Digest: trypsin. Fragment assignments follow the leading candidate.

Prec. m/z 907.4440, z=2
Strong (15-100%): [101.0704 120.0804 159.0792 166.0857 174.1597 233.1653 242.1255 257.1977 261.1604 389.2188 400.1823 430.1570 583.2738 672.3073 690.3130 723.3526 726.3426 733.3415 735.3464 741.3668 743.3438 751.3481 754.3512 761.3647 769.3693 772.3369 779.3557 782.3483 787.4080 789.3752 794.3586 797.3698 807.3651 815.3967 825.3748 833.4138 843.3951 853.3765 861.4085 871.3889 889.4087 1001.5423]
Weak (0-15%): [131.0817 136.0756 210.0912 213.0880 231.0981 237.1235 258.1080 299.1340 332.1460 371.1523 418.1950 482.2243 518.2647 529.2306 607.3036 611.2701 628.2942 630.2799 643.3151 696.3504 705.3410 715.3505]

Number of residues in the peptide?
17 residues long.

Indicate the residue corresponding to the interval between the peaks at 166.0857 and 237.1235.
For a gap of 71.0378, the match is alanine (A), with residue mass 71.0371.

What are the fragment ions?
y1 at 166.0857, y2 at 237.1235, y5 at 482.2243, y6 at 583.2738, b2 at 261.1604, b3 at 389.2188, b4 at 518.2647, b6 at 690.3130, b7 at 789.3752, b6-H2O at 672.3073, a2 at 233.1653, imm. Q at 101.0704, imm. F at 120.0804

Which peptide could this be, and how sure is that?
FLQEGDVIISETGTSAF
Posterior probability: 99%

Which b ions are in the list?
b2, b3, b4, b6 and b7.

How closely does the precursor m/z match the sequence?
Against the calculated m/z of 907.4464, the error is -2.6 ppm.

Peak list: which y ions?
y1, y2, y5 and y6.